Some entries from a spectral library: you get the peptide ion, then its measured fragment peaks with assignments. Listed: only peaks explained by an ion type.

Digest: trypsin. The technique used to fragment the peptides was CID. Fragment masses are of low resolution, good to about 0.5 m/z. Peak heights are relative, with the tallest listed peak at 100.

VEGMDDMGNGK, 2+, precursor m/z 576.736
(201.1,10) <a2>
(229.0,17) <b2>
(286.1,11) <b3>
(318.1,2) <y3>
(358.2,2) <y4-NH3>
(375.2,6) <y4>
(389.1,3) <a4>
(417.2,3) <b4>
(506.2,8) <y5>
(527.4,10) <y10++>
(532.3,9) <b5>
(567.9,24) <parent-H2O++>
(621.3,8) <y6>
(622.3,2) <y6 13C>
(629.3,2) <b6-H2O>
(647.3,3) <b6>
(736.3,32) <y7>
(737.3,7) <y7 13C>
(760.4,2) <b7-H2O>
(778.4,4) <b7>
(867.4,11) <y8>
(868.5,3) <y8 13C>
(907.4,3) <y9-NH3>
(924.4,100) <y9>
(925.4,33) <y9 13C>
(1053.4,4) <y10>
(1054.4,2) <y10 13C>
Certainty: very high

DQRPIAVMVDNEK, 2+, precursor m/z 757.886
(390.1,4) <y3>
(505.2,3) <y4>
(604.3,2) <y5>
(636.5,2) <y11++>
(681.4,2) <b6>
(691.8,30) <y12-H2O++ or y12-NH3++>
(700.6,100) <y12++>
(735.5,6) <y6>
(736.5,2) <y6 13C>
(780.5,4) <b7>
(781.6,2) <b7 13C>
(911.5,4) <b8>
(912.5,1) <b8 13C>
(1010.6,7) <b9>
(1011.6,3) <b9 13C>
(1115.6,5) <y10>
(1116.6,2) <y10 13C>
(1125.6,7) <b10>
(1126.6,3) <b10 13C>
(1239.6,1) <b11>
(1368.6,2) <b12>
(1369.6,2) <b12 13C>
Certainty: very high

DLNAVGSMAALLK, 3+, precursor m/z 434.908
(201.1,29) <a2>
(229.0,26) <b2>
(343.3,7) <b3>
(385.9,15) <b8-H2O++>
(394.9,10) <b8++>
(395.8,19) <y8++>
(414.2,14) <b4>
(429.0,12) <parent-H2O+++>
(444.3,17) <y4>
(513.3,17) <b5>
(515.5,40) <y5>
(516.4,8) <y5 13C>
(529.0,100) <y11-H2O++>
(537.8,28) <y11++>
(570.3,7) <b6>
(579.0,5) <b12++>
(646.5,15) <y6>
(657.5,10) <b7>
(790.5,15) <y8>
(791.7,6) <y8 13C>
Certainty: very high

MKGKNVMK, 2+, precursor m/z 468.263
(147.1,4) <y1>
(261.1,10) <y2-NH3>
(278.1,49) <y2>
(317.2,12) <b3>
(377.2,22) <y3>
(378.2,2) <y3 13C>
(428.3,2) <b4-NH3>
(445.3,14) <b4>
(559.4,66) <b5>
(560.4,9) <b5 13C>
(602.3,2) <y5-NH3>
(619.3,4) <y5>
(658.5,100) <b6>
(659.5,19) <b6 13C>
(772.5,21) <b7-NH3>
(773.4,5) <b7-NH3 13C>
(789.5,5) <b7>
Certainty: high